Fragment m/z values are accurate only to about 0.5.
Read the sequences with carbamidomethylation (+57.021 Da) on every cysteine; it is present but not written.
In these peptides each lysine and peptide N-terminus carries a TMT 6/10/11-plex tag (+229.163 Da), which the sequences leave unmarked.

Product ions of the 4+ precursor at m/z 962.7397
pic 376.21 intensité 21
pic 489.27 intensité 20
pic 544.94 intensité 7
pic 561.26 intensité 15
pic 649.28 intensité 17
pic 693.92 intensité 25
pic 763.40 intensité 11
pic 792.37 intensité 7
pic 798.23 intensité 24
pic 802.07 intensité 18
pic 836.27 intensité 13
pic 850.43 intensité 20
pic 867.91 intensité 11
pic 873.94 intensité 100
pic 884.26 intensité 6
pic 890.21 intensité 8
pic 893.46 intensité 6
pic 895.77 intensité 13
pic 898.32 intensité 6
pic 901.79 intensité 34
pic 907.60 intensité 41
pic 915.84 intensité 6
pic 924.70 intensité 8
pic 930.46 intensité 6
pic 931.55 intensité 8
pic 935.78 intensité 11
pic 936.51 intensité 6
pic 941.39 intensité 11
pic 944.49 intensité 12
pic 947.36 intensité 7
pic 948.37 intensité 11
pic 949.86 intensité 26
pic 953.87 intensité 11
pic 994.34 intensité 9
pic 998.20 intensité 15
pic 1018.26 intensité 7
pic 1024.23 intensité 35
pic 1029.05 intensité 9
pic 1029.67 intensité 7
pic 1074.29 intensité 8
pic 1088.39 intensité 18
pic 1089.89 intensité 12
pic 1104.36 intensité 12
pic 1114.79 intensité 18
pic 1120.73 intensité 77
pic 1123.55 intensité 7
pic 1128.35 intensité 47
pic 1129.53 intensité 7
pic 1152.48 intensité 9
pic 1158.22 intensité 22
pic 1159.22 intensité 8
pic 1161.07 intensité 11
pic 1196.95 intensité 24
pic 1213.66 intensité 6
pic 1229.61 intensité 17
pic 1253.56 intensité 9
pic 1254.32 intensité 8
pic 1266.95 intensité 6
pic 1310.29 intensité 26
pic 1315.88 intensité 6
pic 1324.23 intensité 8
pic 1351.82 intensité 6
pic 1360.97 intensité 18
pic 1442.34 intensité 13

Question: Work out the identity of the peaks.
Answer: y1 (376.21), y2 (489.27), b3 (561.26), y3 (649.28), b11 2+ (693.92), y4 (763.40), y5 (850.43), y13 2+ (901.79), y6-H2O (947.36), y6-NH3 (948.37), b15 2+ (1024.23), b8 (1088.39), b16 2+ (1104.36), y15 2+ (1123.55), y7 (1128.35), y7 13C (1129.53), b17 2+ (1161.07), b18 2+ (1196.95), y8 (1229.61), b19 2+ (1253.56), y18 2+ (1266.95), b20 2+ (1310.29), y19 2+ (1324.23), b21-H2O 2+ (1351.82), b21 2+ (1360.97), b22 2+ (1442.34)

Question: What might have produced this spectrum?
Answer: SMIPLADMLNADTSKCNANLTYDSNCLK - 0.99

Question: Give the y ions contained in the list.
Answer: y1, y2, y3, y4, y5, y7, y8, y13, y15, y18 and y19.

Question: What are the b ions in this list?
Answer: b3, b8, b11, b15, b16, b17, b18, b19, b20, b21 and b22.

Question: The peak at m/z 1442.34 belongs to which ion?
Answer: The signal at m/z 1442.34 is annotated b22 2+: the first 22 residues (SMIPLADMLNADTSKCNANLTY), charge 2+.

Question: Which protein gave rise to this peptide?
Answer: Ribosomal lysine N-methyltransferase 4 (RKM4, Q12504), residues 220 to 247.